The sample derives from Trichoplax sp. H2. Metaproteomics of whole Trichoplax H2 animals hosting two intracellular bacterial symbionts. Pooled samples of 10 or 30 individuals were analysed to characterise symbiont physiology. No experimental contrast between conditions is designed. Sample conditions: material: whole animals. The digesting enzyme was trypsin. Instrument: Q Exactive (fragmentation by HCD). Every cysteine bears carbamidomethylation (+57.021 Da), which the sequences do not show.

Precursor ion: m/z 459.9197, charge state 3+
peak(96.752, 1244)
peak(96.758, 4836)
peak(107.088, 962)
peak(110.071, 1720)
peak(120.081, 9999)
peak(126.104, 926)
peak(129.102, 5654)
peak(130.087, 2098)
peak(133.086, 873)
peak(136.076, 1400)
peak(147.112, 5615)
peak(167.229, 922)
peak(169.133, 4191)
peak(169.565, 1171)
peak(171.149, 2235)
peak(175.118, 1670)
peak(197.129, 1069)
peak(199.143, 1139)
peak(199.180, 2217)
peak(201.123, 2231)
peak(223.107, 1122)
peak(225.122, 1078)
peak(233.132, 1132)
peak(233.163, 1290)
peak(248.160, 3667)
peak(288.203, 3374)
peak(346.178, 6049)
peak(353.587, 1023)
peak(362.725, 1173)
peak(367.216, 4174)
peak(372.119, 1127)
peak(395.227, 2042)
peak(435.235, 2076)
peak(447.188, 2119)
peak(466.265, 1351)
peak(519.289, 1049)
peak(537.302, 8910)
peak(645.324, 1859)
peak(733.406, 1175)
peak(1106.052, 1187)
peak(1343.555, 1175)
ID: VVM[Oxidation]LADPVAAFTK
ID confidence: 99%
PTMs: oxidation on M3; Theoretical neutral mass: 1376.7374 Da; Mass error: -0.1 ppm; Bond coverage: 8 of 12; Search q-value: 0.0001; Neutral mass: 1376.737 Da; Order taken from the database: L4-D6, P7-V8
Matched peaks: 147.112 is y1 +K, 248.160 is y2 +T, 395.227 is y3 +F, 466.265 is y4 +A, 537.302 is y5 +A, 367.216 is y7^2 +PV, 199.143 is b2 +VV, 346.178 is b3 +M[Oxidation], 645.324 is b6 +LAD, 129.102 is y1-H2O, 130.087 is y1-NH3, 225.122 is y4-NH3^2, 519.289 is y5-H2O, 171.149 is a2, 169.133 is int. PV-CO, 197.129 is int. PV, 447.188 is int. M[Oxidation]LAD, 120.081 is F immonium